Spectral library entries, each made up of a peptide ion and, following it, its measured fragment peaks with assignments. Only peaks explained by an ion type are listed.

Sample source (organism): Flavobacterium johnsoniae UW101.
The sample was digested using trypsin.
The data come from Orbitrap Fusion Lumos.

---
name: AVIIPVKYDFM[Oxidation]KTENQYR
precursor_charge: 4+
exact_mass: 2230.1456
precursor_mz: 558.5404
mass_to_charge: [612.630,171.112,820.381,917.943,811.372,810.369,869.411,612.295,819.877,885.938,788.380,175.118,938.469,787.875,709.320,284.196]
abundance: [100,88,75,62,59,55,53,50,47,45,42,42,35,31,29,26]
assignment: ["y14+++ isotope","b2+","y12++ isotope","y14++","y12-NH3++","y6+","y13++","y14+++","y12++","y14-CH4SO++","y12-CH4SO++ isotope","y1+","y7+","y12-CH4SO++","y5+","b3+"]
Confidence in the match: 99%

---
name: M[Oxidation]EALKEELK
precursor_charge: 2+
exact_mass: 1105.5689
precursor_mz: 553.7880
mass_to_charge: [830.494,521.790,260.195,147.112,759.456,348.121,646.373,129.101,277.084,518.280,249.089,847.382,500.269,130.085,959.535,783.384,284.123,259.073,213.086,415.751,371.227,242.185,461.204,896.468,389.237,960.463,941.524,718.339,654.342,397.206,387.186,372.175,628.363,812.484,700.337,471.266,259.091,544.784,741.446,932.472,442.264,330.110,480.273,433.209,819.387,829.371,313.222,369.175]
abundance: [100,91,68,62,60,57,54,52,49,42,38,34,30,29,24,23,22,19,18,16,14,12,11,11,11,9,8,8,7,6,6,6,6,6,6,5,5,5,5,4,4,4,4,4,4,4,3,3]
assignment: ["y7+","p-CH4SO++","y2+","y1+","y6+","b3+","y5+","y1-H2O+","b2+","y4+","a2+","b7+","y4-H2O+","y1-NH3+","y8+","b7-CH4SO+","b3-CH4SO+","b2-H2O+","b2-CH4SO+","y7++","y3-H2O+","y2-H2O+","b4+","b8-CH4SO+","y3+","b8+","y8-H2O+","b6+","b6-CH4SO+","b4-CH4SO+","KEE internal","EEL internal","y5-H2O+","y7-H2O+","b6-H2O+","y8-H2O++","EE internal","p-H2O++","y6-H2O+","a8+","EALK internal","b3-H2O+","y8++","a4+","a7+","b7-H2O+","ALK internal","KEE-H2O internal"]
Confidence in the match: 99%

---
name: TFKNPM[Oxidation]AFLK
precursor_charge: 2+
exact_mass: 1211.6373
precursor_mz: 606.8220
mass_to_charge: [129.101,221.127,658.389,722.386,836.428,772.431,900.524,964.522,491.259,482.765,147.112,120.080,260.195,249.122,463.198,130.085,478.300,407.263,450.766,276.169,574.824,316.131,576.281,243.144,430.173,245.094,377.217,953.448,474.233,359.206,889.446,806.385,556.299,625.334,473.249,359.137,561.336,366.147,390.212,242.185,361.698,947.496,1003.541,1002.537,261.158,368.176,233.163]
abundance: [100,94,57,56,38,38,28,23,20,18,18,16,13,12,11,10,10,9,9,8,8,6,6,6,6,4,4,4,4,4,3,3,3,3,3,3,2,2,2,2,2,2,2,2,2,2,1]
assignment: ["y1-H2O+","a2+","y6-CH4SO+","y6+","y7+","y7-CH4SO+","y8-CH4SO+","y8+","b4+","y8++","y1+","imm. F","y2+","b2+","PM[Oxidation]AF internal","y1-NH3+","y4+","y3+","y8-CH4SO++","FK internal","p-CH4SO++","PM[Oxidation]A internal","PM[Oxidation]AFL internal","KN internal","NPM[Oxidation]A internal","PM[Oxidation] internal","b3+","b8+","b4-NH3+","b3-H2O+","b8-CH4SO+","b7+","y9++","y5+","b4-H2O+","NPM[Oxidation] internal","y5-CH4SO+","M[Oxidation]AF internal","FKN internal","y2-H2O+","y6++","y8-NH3+","b9-CH4SO+ isotope","b9-CH4SO+","FL internal","b6++","FL-CO internal"]
Confidence in the match: 99%

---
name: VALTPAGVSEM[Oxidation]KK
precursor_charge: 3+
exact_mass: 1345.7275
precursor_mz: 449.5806
mass_to_charge: [481.750,143.117,794.404,171.112,865.439,962.493,129.101,898.496,185.128,730.406,638.314,169.096,801.443,141.101,226.118,147.112,187.143,157.132,574.318,532.274,215.138,433.224,325.185,275.206,422.240,286.175,500.275,199.107,130.085,197.128,472.744,244.127,276.138,385.241,270.143,252.134,284.196,157.096]
abundance: [100,57,44,43,37,35,32,28,27,26,26,24,23,22,19,19,18,17,16,15,13,10,9,9,9,9,8,8,8,7,7,7,6,5,5,5,4,4]
assignment: ["y9++","a2+","y7+","b2+","y8+","y9+","y1-H2O+","y9-CH4SO+","AL internal","y7-CH4SO+","y5+","PA internal","y8-CH4SO+","PA-CO internal","PAG internal","y1+","LT-CO internal","AL-CO internal","y5-CH4SO+","y10++","LT internal","y8++","PAGV internal","y2+","y3+","ALT internal","y10-CH4SO++","TP internal","y1-NH3+","LT-H2O internal","y9-H2O++","GVS internal","M[Oxidation]K internal","b4+","TPA internal","TPA-H2O internal","b3+","GV internal"]
Confidence in the match: 99%